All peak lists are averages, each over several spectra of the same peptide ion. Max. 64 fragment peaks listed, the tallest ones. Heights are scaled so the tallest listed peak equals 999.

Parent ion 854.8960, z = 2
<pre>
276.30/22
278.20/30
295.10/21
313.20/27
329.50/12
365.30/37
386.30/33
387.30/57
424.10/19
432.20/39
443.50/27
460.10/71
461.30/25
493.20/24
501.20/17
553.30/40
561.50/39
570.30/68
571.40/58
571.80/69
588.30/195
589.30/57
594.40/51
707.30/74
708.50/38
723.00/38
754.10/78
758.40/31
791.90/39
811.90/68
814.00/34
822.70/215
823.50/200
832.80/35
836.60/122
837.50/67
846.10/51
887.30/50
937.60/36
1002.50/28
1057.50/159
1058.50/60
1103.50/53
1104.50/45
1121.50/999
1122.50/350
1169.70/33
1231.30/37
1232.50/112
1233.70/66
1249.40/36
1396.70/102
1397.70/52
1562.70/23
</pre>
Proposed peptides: {"SPQFQPSDDLTQM(+15.99)AK": "firm"}
Chemical formula: C72H113N19O27S
Matched intensity: 66%
Backbone bonds with an ion: 10 of 14
Protein's organism: Schizosaccharomyces pombe
Order not shown by the fragments: S1-Q3, P6-S7, M13-A14
Peaks accounted for:
y3	365.30
y4	493.20
y5	594.40
y6	707.30
y7	822.70
y8	937.60
y10	1121.50
y10^2	561.50
y12	1396.70
b3	313.20
b4	460.10
b5	588.30
b8	887.30
b9	1002.50
b14	1562.70
y10-H2O	1103.50
y11-NH3	1232.50
b3-H2O	295.10
b5-H2O	570.30
a4	432.20
p-H2O^2	846.10
b4 13C	461.30
b5 13C	589.30
y10 13C	1122.50
y11-NH3 13C	1233.70
y12 13C	1397.70

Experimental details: The sample was prepared from Schizosaccharomyces pombe. The peptide ions were fragmented by CID. The fragment scans are low resolution (about ±0.5 m/z).